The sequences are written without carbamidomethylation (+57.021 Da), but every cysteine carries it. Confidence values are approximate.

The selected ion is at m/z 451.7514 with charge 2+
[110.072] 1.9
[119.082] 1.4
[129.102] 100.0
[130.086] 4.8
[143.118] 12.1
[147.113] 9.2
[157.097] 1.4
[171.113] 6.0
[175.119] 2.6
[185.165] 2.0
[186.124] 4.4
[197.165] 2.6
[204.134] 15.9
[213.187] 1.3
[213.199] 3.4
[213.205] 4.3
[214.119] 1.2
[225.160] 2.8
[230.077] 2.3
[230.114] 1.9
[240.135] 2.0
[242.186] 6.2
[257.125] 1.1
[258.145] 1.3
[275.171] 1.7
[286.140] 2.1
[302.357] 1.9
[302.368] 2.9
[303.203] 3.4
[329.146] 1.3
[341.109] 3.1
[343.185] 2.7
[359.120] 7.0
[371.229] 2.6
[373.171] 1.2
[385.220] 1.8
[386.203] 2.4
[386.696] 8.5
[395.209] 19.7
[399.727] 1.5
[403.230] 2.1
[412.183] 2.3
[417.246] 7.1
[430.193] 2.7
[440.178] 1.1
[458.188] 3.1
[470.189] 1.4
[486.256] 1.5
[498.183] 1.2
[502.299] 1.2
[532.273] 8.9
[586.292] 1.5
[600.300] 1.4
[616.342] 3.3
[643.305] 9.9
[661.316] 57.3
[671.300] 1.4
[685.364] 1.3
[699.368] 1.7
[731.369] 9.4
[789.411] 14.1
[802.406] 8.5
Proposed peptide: LKEDNVGK, confident
Mods: none
Molecular formula: C38H67N11O14
Mass error: +1.5 ppm
Share of listed intensity explained: 77%
Cleavages seen: 7 of 7
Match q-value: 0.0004
Marked peaks:
[110.072] 1.9 "?"
[119.082] 1.4 "?"
[129.102] 100.0 "y1-18"
[130.086] 4.8 "y1-17"
[143.118] 12.1 "?"
[147.113] 9.2 "y1"
[157.097] 1.4 "internal-VG"
[171.113] 6.0 "?"
[175.119] 2.6 "?"
[185.165] 2.0 "?"
[186.124] 4.4 "y2-18"
[197.165] 2.6 "?"
[204.134] 15.9 "y2"
[213.187] 1.3 "?"
[213.199] 3.4 "?"
[213.205] 4.3 "?"
[214.119] 1.2 "internal-NV"
[225.160] 2.8 "b2-17"
[230.077] 2.3 "internal-DN"
[230.114] 1.9 "?"
[240.135] 2.0 "internal-KE-18"
[242.186] 6.2 "b2"
[257.125] 1.1 "?"
[258.145] 1.3 "internal-KE"
[275.171] 1.7 "?"
[286.140] 2.1 "?"
[302.357] 1.9 "?"
[302.368] 2.9 "?"
[303.203] 3.4 "y3"
[329.146] 1.3 "internal-DNV"
[341.109] 3.1 "internal-EDN-18"
[343.185] 2.7 "?"
[359.120] 7.0 "internal-EDN"
[371.229] 2.6 "b3"
[373.171] 1.2 "internal-KED"
[385.220] 1.8 "?"
[386.203] 2.4 "y7-18^2"
[386.696] 8.5 "y7-17^2"
[395.209] 19.7 "y7^2"
[399.727] 1.5 "?"
[403.230] 2.1 "?"
[412.183] 2.3 "?"
[417.246] 7.1 "y4"
[430.193] 2.7 "?"
[440.178] 1.1 "?"
[458.188] 3.1 "internal-EDNV"
[470.189] 1.4 "?"
[486.256] 1.5 "b4"
[498.183] 1.2 "?"
[502.299] 1.2 "?"
[532.273] 8.9 "y5"
[586.292] 1.5 "?"
[600.300] 1.4 "b5"
[616.342] 3.3 "?"
[643.305] 9.9 "y6-18"
[661.316] 57.3 "y6"
[671.300] 1.4 "?"
[685.364] 1.3 "?"
[699.368] 1.7 "b6"
[731.369] 9.4 "?"
[789.411] 14.1 "y7"
[802.406] 8.5 "?"

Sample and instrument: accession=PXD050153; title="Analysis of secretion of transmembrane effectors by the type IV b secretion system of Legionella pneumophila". Biological source: Legionella pneumophila. Sucrose gradient membrane fractionation into 12 fractions, optional 8 M urea extraction, SDS-PAGE, in-gel trypsin/chymotrypsin digestion; Easy-nLC 1200 reversed phase 57 or 87 min gradient, Q Exactive HF data-dependent HCD. Enzymatic digestion was performed using trypsin. Spectra were acquired by HCD fragmentation.